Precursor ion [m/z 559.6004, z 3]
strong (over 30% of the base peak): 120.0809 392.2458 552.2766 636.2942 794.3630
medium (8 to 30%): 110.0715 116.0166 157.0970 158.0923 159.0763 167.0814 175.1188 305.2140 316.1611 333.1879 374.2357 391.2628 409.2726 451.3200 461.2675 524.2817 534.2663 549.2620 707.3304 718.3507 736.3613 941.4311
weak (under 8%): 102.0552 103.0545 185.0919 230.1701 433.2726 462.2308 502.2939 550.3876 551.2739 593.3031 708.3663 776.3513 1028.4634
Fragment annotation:
120.0809,Imm-F
552.2766,b2
794.3630,y8
392.2458,b1
636.2942,y6
718.3507,b4-H2O
333.1879,y3
524.2817,a2
707.3304,y7
175.1188,y1
736.3613,b4
157.0970,internal-PS-CO
549.2620,y5
941.4311,y9
167.0814,internal-PS-H2O
534.2663,b2-H2O
158.0923,y1-NH3
159.0763,internal-SA
305.2140,intact tag
316.1611,y3-NH3
462.2308,y4
185.0919,internal-PS
776.3513,y8-H2O
708.3663,a4
102.0552,Imm-E
1028.4634,y10
Top candidate: (tmtpro)-SC(cam)PSFSASSEGTR
ID confidence: 99%
Mods: a TMTpro tag on the N-terminus and carbamidomethylation on C2
Calculated mass: 1675.7796 Da
Mass error: -0.2 ppm
Cleavages seen: 11 of 12
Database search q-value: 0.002
Measured neutral mass: 1675.779 Da
Order not shown by the fragments: G11-T12

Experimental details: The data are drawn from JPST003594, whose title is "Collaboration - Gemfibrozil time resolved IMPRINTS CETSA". The sample was taken from Homo sapiens. Conditions of this sample: strain: PC3; fraction: 5. Proteolytic enzyme: trypsin. Recorded with HCD fragmentation (instrument: Q Exactive).